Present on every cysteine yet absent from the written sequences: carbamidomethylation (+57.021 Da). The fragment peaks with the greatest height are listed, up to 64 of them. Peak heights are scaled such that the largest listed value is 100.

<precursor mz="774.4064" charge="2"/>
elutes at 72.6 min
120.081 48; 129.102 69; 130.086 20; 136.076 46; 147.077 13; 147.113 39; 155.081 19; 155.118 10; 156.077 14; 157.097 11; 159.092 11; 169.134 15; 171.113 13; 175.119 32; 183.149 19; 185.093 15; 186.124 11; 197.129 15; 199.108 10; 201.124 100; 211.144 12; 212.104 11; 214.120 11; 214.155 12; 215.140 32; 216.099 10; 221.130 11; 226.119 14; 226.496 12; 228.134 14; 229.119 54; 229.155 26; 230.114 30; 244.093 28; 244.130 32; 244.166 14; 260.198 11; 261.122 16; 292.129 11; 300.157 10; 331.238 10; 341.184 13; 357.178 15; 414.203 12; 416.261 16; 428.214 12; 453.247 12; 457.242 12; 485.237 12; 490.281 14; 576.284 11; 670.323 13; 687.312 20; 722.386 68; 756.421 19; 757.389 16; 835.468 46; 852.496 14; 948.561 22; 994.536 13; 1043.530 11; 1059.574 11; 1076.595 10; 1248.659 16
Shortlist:
  DIAGDQIIGNYQIK | 0.50
  DLAGDQIIGNYQIK | 0.50
I/L variants: identical fragment masses.
Neutral mass: 1546.798 Da
Explained peaks, assuming the first: 147.113: y1, 260.198: y2, 722.386: y6, 835.468: y7, 948.561: y8, 1248.659: y11, 229.119: b2, 300.157: b3, 357.178: b4, 129.102: y1-H2O, 130.086: y1-NH3, 1059.574: y9-NH3, 201.124: a2, 244.093: AGD internal, 136.076: immonium Y

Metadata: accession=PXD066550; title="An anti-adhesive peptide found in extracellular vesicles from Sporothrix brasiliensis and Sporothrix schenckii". Sampled organism(s): Sporothrix sp. Protease for the digest: trypsin. How were the spectra acquired? On Orbitrap Exploris 480, using HCD.